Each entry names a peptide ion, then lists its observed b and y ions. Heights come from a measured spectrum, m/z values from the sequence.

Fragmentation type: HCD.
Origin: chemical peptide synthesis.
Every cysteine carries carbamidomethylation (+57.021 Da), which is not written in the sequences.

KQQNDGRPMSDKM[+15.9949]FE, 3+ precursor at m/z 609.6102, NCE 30
148.060 | 526 = y1;
257.161 | 132 = b2;
295.129 | 750 = y2;
385.219 | 66 = b3;
414.210 | 329 = b7(2+);
442.164 | 118 = y3;
500.709 | 39 = y8(2+);
528.256 | 26 = b9(2+);
570.259 | 92 = y4;
571.772 | 26 = b10(2+);
607.271 | 882 = y10(2+);
614.289 | 619 = b5;
629.286 | 448 = b11(2+);
664.784 | 66 = y11(2+);
671.311 | 39 = b6;
693.333 | 1000 = b12(2+);
721.806 | 184 = y12(2+);
766.851 | 237 = b13(2+);
785.835 | 448 = y13(2+);
840.385 | 79 = b14(2+);
849.864 | 355 = y14(2+);
1000.411 | 105 = y8;
1257.564 | 26 = b11

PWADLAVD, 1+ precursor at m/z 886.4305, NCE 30
284.139 | 590 = b2;
355.176 | 440 = b3;
470.203 | 1000 = b4;
583.287 | 320 = b5;
654.325 | 460 = b6;
753.393 | 70 = b7

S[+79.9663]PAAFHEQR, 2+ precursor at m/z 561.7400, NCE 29
175.119 | 60 = y1;
265.058 | 50 = b2;
285.143 | 40 = y4(2+);
303.178 | 190 = y2;
336.096 | 110 = b3;
358.677 | 40 = y5(2+);
394.196 | 160 = y6(2+);
407.133 | 20 = b4;
429.714 | 160 = y7(2+);
432.220 | 110 = y3;
478.241 | 570 = y8(2+);
569.279 | 240 = y4;
716.347 | 300 = y5;
787.385 | 1000 = y6;
820.303 | 10 = b7;
858.422 | 140 = y7

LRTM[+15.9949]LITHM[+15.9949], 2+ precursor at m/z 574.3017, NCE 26
166.053 | 1000 = y1;
270.192 | 70 = b2;
303.112 | 740 = y2;
404.160 | 550 = y3;
423.249 | 70 = b7(2+);
491.779 | 810 = b8(2+);
517.244 | 90 = y4;
630.328 | 50 = y5;
631.360 | 80 = b5;
744.444 | 700 = b6;
845.491 | 830 = b7;
878.411 | 80 = y7;
982.550 | 410 = b8

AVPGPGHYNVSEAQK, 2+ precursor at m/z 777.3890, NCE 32
147.113 | 70 = y1;
171.113 | 30 = b2;
275.171 | 40 = y2;
346.208 | 70 = y3;
475.251 | 20 = y4;
538.262 | 40 = y9(2+);
562.283 | 60 = y5;
566.773 | 10 = y10(2+);
615.299 | 220 = y11(2+);
643.810 | 160 = y12(2+);
661.352 | 10 = y6;
692.336 | 1000 = y13(2+);
741.870 | 10 = y14(2+);
775.394 | 60 = y7;
938.458 | 90 = y8;
1075.517 | 40 = y9;
1132.538 | 20 = y10;
1229.591 | 30 = y11;
1286.612 | 40 = y12;
1383.665 | 70 = y13

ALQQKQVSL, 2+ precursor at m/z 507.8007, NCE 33
132.102 | 450 = y1;
185.128 | 450 = b2;
219.134 | 1000 = y2;
313.187 | 190 = b3;
318.202 | 20 = y3;
349.203 | 80 = b6(2+);
415.740 | 40 = y7(2+);
441.246 | 130 = b4;
442.253 | 50 = b8(2+);
446.261 | 50 = y4;
569.341 | 140 = b5;
574.356 | 280 = y5;
697.399 | 490 = b6;
702.414 | 190 = y6;
796.468 | 270 = b7;
830.473 | 150 = y7;
883.500 | 60 = b8

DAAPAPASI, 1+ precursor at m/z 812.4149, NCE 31
187.071 | 50 = b2;
219.134 | 110 = y2;
258.108 | 90 = b3;
290.171 | 40 = y3;
355.161 | 120 = b4;
387.224 | 1000 = y4;
426.198 | 70 = b5;
458.261 | 50 = y5;
523.251 | 20 = b6;
555.314 | 310 = y6;
594.288 | 20 = b7;
626.351 | 60 = y7;
681.320 | 10 = b8

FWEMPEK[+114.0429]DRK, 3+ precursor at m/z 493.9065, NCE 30
147.113 | 30 = y1;
303.214 | 110 = y2;
330.693 | 20 = y4(2+);
334.155 | 180 = b2;
418.241 | 50 = y3;
443.741 | 1000 = y6(2+);
463.198 | 50 = b3;
509.261 | 330 = y7(2+);
573.782 | 400 = y8(2+);
660.379 | 70 = y4;
666.822 | 290 = y9(2+);
789.421 | 60 = y5;
886.474 | 460 = y6;
1017.515 | 70 = y7;
1146.557 | 20 = y8

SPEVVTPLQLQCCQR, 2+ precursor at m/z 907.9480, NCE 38
175.119 | 100 = y1;
185.092 | 360 = b2;
303.178 | 30 = y2;
314.135 | 1000 = b3;
413.203 | 390 = b4;
463.208 | 60 = y3;
512.271 | 90 = b5;
613.319 | 20 = b6;
623.239 | 70 = y4;
751.297 | 110 = y5;
864.381 | 150 = y6;
992.440 | 110 = y7;
1105.524 | 70 = y8;
1202.577 | 900 = y9;
1303.625 | 300 = y10;
1402.693 | 240 = y11;
1501.761 | 40 = y12;
1630.804 | 20 = y13

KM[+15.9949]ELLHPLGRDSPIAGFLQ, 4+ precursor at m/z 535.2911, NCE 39
147.076 | 1000 = y1;
260.160 | 120 = y2;
276.138 | 30 = b2;
384.707 | 70 = b6(2+);
405.180 | 20 = b3;
436.236 | 10 = b11(3+);
465.247 | 30 = b12(3+);
497.598 | 50 = b13(3+);
518.264 | 40 = b4;
535.287 | 100 = y5;
558.971 | 120 = b15(3+);
577.979 | 140 = b16(3+);
596.337 | 10 = b10(2+);
631.348 | 120 = b5;
697.366 | 100 = b12(2+);
745.893 | 40 = b13(2+);
768.407 | 150 = b6;
802.435 | 110 = b14(2+);
837.953 | 40 = b15(2+);
866.464 | 270 = b16(2+);
939.998 | 20 = b17(2+)